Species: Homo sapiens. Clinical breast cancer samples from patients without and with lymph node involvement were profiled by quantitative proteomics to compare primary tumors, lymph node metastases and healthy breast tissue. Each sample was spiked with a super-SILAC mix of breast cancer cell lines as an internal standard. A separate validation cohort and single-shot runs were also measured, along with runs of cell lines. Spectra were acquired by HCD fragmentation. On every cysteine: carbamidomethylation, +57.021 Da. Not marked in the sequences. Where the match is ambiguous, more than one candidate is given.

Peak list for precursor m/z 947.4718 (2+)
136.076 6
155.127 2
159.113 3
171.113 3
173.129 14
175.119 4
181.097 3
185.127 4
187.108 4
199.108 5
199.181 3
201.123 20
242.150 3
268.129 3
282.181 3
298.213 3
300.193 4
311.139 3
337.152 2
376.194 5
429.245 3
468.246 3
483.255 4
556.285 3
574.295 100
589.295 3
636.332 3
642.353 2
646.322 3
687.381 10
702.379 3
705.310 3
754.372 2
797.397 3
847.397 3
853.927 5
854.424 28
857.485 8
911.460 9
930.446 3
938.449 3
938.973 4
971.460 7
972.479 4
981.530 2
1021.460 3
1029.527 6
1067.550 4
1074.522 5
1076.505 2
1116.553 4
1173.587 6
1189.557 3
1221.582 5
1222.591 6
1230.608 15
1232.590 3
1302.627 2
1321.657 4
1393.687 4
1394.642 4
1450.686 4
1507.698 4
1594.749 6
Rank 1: SIVSGGYGGSGDGLIPTGSGR (99%)
Modifications: none; Elemental formula: C79H128N24O30; Monoisotopic mass: 1892.9228 Da; Intensity explained: 63%; From protein: Arfaptin-2 (ARFIP2, P53365); Precursor neutral mass: 1892.929 Da
Ion assignments:
136.076 6 immonium Y
155.127 2 ?
159.113 3 internal VS-28
171.113 3 internal GL
173.129 14 a2
175.119 4 y1
181.097 3 internal PT-18
185.127 4 ?
187.108 4 internal VS
199.108 5 internal PT
199.181 3 ?
201.123 20 b2
242.150 3 ?
268.129 3 ?
282.181 3 b3-18
298.213 3 ?
300.193 4 b3
311.139 3 ?
337.152 2 ?
376.194 5 y4
429.245 3 ?
468.246 3 ?
483.255 4 b6-18
556.285 3 y6-18
574.295 100 y6
589.295 3 ?
636.332 3 ?
642.353 2 ?
646.322 3 b7-18
687.381 10 y7
702.379 3 ?
705.310 3 ?
754.372 2 ?
797.397 3 ?
847.397 3 ?
853.927 5 ?
854.424 28 ?
857.485 8 y9
911.460 9 ?
930.446 3 ?
938.449 3 ?
938.973 4 ?
971.460 7 ?
972.479 4 ?
981.530 2 ?
1021.460 3 ?
1029.527 6 y11
1067.550 4 ?
1074.522 5 ?
1076.505 2 ?
1116.553 4 y12
1173.587 6 y13
1189.557 3 b14-18
1221.582 5 ?
1222.591 6 ?
1230.608 15 y14
1232.590 3 ?
1302.627 2 b15-18
1321.657 4 ?
1393.687 4 y15
1394.642 4 ?
1450.686 4 y16
1507.698 4 y17
1594.749 6 y18